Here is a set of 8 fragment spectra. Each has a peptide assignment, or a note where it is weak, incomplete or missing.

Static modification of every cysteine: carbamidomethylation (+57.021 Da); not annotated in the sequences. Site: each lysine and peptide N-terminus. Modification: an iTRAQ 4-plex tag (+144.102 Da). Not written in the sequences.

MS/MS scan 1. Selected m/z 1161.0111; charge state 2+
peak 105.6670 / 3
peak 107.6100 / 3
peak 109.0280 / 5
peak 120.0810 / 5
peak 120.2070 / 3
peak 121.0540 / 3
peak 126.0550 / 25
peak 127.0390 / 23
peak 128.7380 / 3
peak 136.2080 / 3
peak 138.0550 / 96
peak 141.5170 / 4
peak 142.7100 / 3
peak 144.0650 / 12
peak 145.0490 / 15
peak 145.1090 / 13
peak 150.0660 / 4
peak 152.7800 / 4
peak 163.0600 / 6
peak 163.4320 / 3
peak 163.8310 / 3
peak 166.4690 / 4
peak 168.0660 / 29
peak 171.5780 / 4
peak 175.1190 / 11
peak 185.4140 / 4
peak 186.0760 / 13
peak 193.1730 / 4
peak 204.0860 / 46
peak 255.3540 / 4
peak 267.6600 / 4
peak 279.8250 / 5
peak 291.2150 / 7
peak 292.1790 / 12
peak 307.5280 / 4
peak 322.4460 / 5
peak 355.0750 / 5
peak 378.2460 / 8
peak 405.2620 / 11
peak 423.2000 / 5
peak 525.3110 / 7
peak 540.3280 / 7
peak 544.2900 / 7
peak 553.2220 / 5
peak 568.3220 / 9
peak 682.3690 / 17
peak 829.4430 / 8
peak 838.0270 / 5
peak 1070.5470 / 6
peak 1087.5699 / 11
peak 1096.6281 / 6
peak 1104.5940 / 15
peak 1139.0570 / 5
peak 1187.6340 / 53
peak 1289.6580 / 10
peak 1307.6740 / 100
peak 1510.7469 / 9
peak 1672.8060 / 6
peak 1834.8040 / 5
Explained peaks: immonium F = 120.0810, oxonium HexNAc fragment = 138.0550, oxonium HexNAc fragment = 144.0650, intact tag = 145.1090, oxonium HexNAc-2H2O = 168.0660, y1 = 175.1190, oxonium HexNAc-H2O = 186.0760, oxonium HexNAc = 204.0860, b1 = 292.1790, b2 = 405.2620, a3 = 540.3280, b3 = 568.3220, b4 = 682.3690, b5 = 829.4430, Y0 = 1104.5940, Y1 = 1307.6740, Y2 = 1510.7469, Y3 = 1672.8060
Match: FLYN[Glycan:HexNAc2Hex5]FTR
How sure: 90%
Molecular formula: C97[13C]3H153N14[15N]O47 | Intensity explained: 59% | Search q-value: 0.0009 | Protein's organism: Mus musculus

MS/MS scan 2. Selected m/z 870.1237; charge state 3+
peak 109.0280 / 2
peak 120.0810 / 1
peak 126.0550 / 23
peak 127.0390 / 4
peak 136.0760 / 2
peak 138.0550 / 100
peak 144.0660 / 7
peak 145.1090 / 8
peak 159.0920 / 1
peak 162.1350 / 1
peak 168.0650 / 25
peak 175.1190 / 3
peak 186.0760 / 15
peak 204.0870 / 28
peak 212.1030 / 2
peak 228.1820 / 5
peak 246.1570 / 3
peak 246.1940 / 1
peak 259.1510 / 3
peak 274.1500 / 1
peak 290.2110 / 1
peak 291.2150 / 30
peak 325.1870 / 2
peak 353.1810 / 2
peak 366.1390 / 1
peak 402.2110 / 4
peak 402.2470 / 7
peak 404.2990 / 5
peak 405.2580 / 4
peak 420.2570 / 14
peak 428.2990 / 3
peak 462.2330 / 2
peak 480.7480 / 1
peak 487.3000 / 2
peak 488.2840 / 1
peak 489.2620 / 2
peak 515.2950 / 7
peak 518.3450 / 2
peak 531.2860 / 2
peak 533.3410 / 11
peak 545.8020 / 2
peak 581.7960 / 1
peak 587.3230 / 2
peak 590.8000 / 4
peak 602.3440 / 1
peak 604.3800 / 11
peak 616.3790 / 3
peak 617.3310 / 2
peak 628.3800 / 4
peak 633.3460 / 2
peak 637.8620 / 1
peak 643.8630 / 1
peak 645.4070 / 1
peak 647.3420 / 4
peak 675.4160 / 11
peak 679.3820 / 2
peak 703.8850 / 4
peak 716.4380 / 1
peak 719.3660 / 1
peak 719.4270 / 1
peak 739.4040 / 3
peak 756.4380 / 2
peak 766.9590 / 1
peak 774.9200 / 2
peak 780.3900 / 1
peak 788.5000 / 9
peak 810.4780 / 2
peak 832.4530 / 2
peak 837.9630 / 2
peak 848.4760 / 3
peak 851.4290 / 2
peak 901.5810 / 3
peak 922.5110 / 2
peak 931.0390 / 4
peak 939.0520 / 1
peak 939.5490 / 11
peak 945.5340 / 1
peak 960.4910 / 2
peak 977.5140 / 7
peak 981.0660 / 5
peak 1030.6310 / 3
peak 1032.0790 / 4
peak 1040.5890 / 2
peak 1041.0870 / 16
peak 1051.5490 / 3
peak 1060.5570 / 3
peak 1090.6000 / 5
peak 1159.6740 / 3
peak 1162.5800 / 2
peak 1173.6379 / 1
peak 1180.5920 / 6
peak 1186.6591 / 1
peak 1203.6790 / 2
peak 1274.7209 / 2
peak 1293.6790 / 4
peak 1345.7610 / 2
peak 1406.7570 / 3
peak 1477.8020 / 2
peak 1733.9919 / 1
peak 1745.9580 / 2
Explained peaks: oxonium HexNAc fragment = 138.0550, oxonium HexNAc fragment = 144.0660, intact tag = 145.1090, oxonium HexNAc-2H2O = 168.0650, oxonium HexNAc-H2O = 186.0760, oxonium HexNAc = 204.0870, b1 = 259.1510, y1 = 291.2150, oxonium HexHexNAc = 366.1390, y2-H2O = 402.2470, y2 = 420.2570, b6-NH3^2 = 480.7480, b6^2 = 489.2620, KEE internal = 531.2860, y3 = 533.3410, b7^2 = 545.8020, b8^2 = 602.3440, y4 = 604.3800, b9^2 = 637.8620, y5 = 675.4160, y10^2 = 716.4380, b4 = 719.4270, y11^2 = 766.9590, y6 = 788.5000, y12^2 = 810.4780, b5 = 848.4760, y7 = 901.5810, Y0^2 = 939.5490, b6-NH3 = 960.4910, b6 = 977.5140, y8 = 1030.6310, Y1^2 = 1041.0870, b7 = 1090.6000, y9 = 1159.6740, b8-NH3 = 1186.6591, b8 = 1203.6790, b9 = 1274.7209, b10 = 1345.7610
Match: N[Glycan:HexNAc2Hex2]STKEEILAALEK
How sure: 90%
Molecular formula: C102[13C]9H190N21[15N]3O46 | Intensity explained: 67% | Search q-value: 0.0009 | Protein's organism: Mus musculus

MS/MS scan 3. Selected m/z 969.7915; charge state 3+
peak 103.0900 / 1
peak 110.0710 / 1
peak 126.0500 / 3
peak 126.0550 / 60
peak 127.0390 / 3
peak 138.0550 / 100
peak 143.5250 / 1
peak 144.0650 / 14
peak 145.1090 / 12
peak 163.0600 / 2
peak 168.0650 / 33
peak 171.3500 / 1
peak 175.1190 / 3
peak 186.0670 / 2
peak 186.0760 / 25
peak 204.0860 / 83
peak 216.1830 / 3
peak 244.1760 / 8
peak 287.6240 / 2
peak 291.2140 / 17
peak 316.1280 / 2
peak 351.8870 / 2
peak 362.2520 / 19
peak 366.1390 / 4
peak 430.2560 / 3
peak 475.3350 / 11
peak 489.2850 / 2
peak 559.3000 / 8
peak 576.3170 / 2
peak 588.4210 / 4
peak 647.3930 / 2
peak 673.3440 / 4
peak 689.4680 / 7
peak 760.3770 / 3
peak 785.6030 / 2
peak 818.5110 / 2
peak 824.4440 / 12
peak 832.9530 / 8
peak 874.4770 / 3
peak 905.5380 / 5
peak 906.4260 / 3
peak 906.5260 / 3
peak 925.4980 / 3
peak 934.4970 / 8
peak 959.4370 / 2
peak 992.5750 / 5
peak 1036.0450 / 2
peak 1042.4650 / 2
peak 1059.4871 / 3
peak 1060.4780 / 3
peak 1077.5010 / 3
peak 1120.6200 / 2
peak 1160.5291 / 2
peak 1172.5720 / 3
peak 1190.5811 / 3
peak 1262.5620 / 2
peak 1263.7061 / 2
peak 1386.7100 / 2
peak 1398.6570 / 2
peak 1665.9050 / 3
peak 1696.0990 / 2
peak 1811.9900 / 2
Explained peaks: oxonium HexNAc fragment = 138.0550, oxonium HexNAc fragment = 144.0650, intact tag = 145.1090, oxonium HexNAc-2H2O = 168.0650, oxonium HexNAc-H2O = 186.0760, oxonium HexNAc = 204.0860, a1 = 216.1830, b1 = 244.1760, y1 = 291.2140, WE internal = 316.1280, y2 = 362.2520, oxonium HexHexNAc = 366.1390, b2 = 430.2560, y3 = 475.3350, b3 = 559.3000, y4 = 588.4210, b4 = 673.3440, y5 = 689.4680, b5 = 760.3770, y6 = 818.5110, Y0^2 = 832.9530, y7 = 905.5380, Y1^2 = 934.4970, y8 = 992.5750, Y2^2 = 1036.0450, b8-H2O = 1059.4871, b8-NH3 = 1060.4780, b8 = 1077.5010, b9-H2O = 1172.5720, b9 = 1190.5811
Match: VWENSSETLIAK, glycosylated (about 1241 Da of glycan, composition uncertain), taking the precursor as the M+1 isotope peak
How sure: 90%

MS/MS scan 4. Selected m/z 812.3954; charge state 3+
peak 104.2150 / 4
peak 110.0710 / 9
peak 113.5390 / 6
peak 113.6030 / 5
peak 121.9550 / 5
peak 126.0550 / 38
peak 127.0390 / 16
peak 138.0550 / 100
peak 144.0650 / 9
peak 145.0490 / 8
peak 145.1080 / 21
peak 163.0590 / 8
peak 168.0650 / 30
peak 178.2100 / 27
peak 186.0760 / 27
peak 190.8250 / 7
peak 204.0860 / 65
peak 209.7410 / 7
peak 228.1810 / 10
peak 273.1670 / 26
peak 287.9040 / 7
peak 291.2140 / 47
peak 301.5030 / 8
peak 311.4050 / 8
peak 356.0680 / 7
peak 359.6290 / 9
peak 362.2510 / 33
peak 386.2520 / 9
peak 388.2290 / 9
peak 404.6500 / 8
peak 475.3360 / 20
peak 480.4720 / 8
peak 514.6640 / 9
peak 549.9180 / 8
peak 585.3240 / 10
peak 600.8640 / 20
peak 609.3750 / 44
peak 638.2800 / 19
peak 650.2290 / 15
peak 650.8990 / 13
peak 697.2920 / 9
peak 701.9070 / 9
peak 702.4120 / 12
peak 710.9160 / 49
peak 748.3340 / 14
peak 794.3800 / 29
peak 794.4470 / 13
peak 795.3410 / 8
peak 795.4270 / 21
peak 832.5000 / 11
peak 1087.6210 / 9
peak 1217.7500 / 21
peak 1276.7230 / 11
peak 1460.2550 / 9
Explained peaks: oxonium HexNAc fragment = 138.0550, oxonium HexNAc fragment = 144.0650, intact tag = 145.1080, oxonium HexNAc-2H2O = 168.0650, oxonium HexNAc-H2O = 186.0760, oxonium HexNAc = 204.0860, b1 = 273.1670, y1 = 291.2140, y2 = 362.2510, b2 = 386.2520, y3 = 475.3360, Y0^2 = 609.3750, Y1^2 = 710.9160, y7 = 832.5000, Y0 = 1217.7500
Match: QLN[Glycan:HexNAc2Hex5]GSVIAK isolated at M+1
How sure: 90%
Molecular formula: C94[13C]6H172N16[15N]2O50 | Intensity explained: 53% | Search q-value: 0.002 | Protein's organism: Mus musculus

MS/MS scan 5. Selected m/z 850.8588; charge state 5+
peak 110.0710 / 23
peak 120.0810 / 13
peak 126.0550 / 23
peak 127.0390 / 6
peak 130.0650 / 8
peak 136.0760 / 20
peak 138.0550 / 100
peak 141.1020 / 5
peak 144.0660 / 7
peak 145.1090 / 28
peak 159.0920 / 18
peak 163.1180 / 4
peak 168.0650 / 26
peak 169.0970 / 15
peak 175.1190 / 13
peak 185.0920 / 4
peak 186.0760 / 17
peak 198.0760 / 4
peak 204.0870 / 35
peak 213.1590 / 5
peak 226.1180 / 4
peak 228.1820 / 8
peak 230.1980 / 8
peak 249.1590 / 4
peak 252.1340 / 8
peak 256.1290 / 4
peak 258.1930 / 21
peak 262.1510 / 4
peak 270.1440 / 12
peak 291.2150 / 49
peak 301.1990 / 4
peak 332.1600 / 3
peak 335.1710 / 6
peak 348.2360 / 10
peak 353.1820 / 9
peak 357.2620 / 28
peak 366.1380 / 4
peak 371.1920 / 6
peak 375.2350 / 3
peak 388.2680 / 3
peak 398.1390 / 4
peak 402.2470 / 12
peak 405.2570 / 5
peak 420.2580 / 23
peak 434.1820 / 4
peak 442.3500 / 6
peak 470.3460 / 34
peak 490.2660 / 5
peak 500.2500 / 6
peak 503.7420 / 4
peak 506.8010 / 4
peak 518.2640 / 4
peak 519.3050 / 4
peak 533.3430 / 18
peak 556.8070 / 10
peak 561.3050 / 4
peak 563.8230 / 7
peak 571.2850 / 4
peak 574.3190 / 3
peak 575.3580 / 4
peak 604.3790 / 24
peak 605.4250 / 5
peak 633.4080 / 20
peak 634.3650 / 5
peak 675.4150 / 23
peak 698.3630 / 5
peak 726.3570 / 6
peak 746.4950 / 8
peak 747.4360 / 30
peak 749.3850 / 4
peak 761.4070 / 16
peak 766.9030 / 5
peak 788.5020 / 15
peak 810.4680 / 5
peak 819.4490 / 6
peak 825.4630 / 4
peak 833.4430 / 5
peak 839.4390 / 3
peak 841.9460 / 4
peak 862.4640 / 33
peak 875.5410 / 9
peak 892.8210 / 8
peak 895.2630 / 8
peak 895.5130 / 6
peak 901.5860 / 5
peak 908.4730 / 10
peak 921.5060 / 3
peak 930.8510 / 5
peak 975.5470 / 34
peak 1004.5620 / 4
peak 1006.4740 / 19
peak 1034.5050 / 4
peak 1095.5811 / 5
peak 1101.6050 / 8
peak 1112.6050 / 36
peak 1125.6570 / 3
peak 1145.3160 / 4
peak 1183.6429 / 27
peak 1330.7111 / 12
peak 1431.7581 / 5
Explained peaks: nothing assigned
Match: unidentified

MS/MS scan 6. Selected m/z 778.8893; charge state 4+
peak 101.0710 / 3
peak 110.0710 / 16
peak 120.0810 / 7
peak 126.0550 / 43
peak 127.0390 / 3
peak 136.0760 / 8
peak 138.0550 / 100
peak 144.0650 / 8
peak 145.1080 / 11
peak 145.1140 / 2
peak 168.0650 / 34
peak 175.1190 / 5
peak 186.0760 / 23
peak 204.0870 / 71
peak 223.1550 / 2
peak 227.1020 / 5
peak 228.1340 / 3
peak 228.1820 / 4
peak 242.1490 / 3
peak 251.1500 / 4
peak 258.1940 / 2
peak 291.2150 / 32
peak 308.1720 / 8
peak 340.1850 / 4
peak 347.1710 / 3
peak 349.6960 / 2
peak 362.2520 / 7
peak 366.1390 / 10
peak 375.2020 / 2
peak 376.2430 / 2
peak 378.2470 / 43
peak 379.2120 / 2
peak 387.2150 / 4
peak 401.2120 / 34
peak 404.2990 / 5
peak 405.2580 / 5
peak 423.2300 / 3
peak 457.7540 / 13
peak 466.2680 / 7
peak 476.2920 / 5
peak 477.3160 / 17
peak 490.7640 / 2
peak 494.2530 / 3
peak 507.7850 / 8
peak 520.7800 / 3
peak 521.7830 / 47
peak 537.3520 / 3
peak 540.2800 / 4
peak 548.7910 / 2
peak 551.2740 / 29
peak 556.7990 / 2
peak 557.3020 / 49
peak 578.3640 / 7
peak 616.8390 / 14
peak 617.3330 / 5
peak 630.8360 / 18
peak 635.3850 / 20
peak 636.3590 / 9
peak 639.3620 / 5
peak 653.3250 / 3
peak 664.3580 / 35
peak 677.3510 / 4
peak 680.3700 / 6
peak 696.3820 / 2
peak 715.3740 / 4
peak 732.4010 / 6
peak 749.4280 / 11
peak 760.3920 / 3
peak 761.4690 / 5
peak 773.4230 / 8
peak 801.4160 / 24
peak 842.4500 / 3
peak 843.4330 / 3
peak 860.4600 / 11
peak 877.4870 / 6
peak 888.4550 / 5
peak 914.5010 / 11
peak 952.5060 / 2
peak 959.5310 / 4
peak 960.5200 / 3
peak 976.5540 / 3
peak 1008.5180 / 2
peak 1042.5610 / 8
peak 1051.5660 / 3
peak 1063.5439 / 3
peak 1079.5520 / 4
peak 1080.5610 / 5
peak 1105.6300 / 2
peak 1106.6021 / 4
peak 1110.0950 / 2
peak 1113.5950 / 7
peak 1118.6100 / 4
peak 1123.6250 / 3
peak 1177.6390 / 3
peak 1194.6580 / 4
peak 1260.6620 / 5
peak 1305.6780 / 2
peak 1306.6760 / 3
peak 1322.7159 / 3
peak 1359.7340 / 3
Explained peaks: nothing assigned
Match: not identified

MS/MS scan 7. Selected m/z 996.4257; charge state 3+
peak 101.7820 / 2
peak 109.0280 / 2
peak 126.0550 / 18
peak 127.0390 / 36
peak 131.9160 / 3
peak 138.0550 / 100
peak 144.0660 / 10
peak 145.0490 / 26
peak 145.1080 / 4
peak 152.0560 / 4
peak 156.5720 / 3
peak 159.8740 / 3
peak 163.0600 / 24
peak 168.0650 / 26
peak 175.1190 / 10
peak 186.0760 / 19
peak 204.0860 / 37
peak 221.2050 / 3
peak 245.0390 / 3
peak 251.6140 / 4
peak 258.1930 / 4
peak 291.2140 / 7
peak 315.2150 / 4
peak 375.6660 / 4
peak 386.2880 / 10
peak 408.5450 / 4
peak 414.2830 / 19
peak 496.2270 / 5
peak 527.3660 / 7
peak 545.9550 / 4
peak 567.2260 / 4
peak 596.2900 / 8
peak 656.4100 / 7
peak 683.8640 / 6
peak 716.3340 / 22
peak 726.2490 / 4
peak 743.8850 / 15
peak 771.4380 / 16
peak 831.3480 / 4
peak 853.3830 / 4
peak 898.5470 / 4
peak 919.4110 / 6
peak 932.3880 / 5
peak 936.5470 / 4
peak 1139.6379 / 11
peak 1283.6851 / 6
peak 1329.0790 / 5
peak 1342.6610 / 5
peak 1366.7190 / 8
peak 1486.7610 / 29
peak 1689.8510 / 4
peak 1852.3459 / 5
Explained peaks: oxonium HexNAc fragment = 138.0550, oxonium HexNAc fragment = 144.0660, intact tag = 145.1080, oxonium HexNAc-2H2O = 168.0650, y1 = 175.1190, oxonium HexNAc-H2O = 186.0760, oxonium HexNAc = 204.0860, b1 = 258.1930, b2 = 315.2150, a3 = 386.2880, b3 = 414.2830, y4-NH3 = 496.2270, b4 = 527.3660, b5 = 656.4100, Y1^2 = 743.8850, b6 = 771.4380, y7-NH3 = 853.3830, Y0 = 1283.6851, Y1 = 1486.7610, Y2 = 1689.8510
Match: LGVIEDHSN[Glycan:HexNAc2Hex8]R isolated at M+1
How sure: 90%
Molecular formula: C115[13C]3H196N19[15N]O68 | Intensity explained: 58% | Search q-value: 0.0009 | Protein's organism: Mus musculus

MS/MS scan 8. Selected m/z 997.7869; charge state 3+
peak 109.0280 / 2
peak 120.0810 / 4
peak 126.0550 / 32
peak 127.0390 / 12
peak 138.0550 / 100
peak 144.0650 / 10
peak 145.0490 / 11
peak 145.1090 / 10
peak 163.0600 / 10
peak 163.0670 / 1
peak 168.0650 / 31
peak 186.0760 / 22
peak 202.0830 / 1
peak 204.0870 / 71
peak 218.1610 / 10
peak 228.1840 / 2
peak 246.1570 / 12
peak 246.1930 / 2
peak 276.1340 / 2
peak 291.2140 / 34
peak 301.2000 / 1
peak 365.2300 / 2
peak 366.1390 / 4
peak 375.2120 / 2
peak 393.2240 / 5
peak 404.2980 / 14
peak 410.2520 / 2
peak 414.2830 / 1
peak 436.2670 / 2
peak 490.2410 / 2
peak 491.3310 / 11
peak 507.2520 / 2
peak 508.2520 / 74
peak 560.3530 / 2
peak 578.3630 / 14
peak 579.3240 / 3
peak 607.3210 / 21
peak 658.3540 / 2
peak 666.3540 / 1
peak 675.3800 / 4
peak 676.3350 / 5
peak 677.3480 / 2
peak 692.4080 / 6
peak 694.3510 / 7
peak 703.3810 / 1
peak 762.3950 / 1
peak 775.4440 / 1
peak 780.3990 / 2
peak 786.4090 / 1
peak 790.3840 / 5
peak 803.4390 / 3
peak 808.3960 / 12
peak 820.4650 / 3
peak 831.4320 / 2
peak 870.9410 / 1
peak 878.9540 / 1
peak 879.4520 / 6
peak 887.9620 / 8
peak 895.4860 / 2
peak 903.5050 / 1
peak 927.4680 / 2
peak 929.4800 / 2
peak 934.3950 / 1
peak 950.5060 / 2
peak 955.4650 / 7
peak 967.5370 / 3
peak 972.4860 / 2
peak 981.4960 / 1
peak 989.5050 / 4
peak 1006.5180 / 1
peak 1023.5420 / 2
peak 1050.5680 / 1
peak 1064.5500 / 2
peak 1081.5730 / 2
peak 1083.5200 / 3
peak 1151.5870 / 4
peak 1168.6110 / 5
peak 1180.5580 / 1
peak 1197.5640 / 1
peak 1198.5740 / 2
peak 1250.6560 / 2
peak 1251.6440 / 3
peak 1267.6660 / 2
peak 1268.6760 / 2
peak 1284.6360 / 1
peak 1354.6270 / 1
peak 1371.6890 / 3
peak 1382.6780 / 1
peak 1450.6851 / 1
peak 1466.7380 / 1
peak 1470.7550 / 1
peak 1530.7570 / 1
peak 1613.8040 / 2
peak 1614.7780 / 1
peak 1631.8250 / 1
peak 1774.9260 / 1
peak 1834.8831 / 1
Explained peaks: immonium F = 120.0810, oxonium HexNAc fragment = 138.0550, oxonium HexNAc fragment = 144.0650, intact tag = 145.1090, oxonium HexNAc-2H2O = 168.0650, oxonium HexNAc-H2O = 186.0760, SN internal = 202.0830, oxonium HexNAc = 204.0870, a1 = 218.1610, b1 = 246.1570, FQ internal = 276.1340, y1 = 291.2140, a2 = 365.2300, oxonium HexHexNAc = 366.1390, b2-H2O = 375.2120, b2 = 393.2240, y2 = 404.2980, b3-H2O = 490.2410, y3 = 491.3310, b3 = 508.2520, y4-H2O = 560.3530, y4 = 578.3630, a4 = 579.3240, b4 = 607.3210, a5 = 666.3540, y5-NH3 = 675.3800, b5-H2O = 676.3350, y5 = 692.4080, b5 = 694.3510, a6 = 780.3990, b6-H2O = 790.3840, y6-NH3 = 803.4390, b6 = 808.3960, y6 = 820.4650, Y0^2 = 887.9620, a7 = 927.4680, y7-NH3 = 950.5060, b7 = 955.4650, y7 = 967.5370, Y1^2 = 989.5050, y8-NH3 = 1064.5500, y8 = 1081.5730, b8 = 1083.5200, y9-NH3 = 1151.5870, y9 = 1168.6110, b9 = 1197.5640, b9 isotope = 1198.5740, y10-NH3 = 1250.6560, y10 = 1267.6660, y10 isotope = 1268.6760, Y0 = 1774.9260
Match: TFDVSNFQN[Glycan:HexNAc2Hex5]SSIK
How sure: 90%
Molecular formula: C119[13C]6H199N21[15N]2O60 | Intensity explained: 81% | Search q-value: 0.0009 | Protein's organism: Mus musculus

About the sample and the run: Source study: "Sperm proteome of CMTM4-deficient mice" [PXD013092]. Derived from Mus musculus. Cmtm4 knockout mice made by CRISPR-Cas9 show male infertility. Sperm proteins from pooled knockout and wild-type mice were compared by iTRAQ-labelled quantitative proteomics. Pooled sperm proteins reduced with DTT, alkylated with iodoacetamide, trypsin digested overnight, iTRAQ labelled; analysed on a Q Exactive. The sample: material: sperm; itraq mix: Cmtm4 knockout and wild type. Cleaved with trypsin. Acquired on Q Exactive.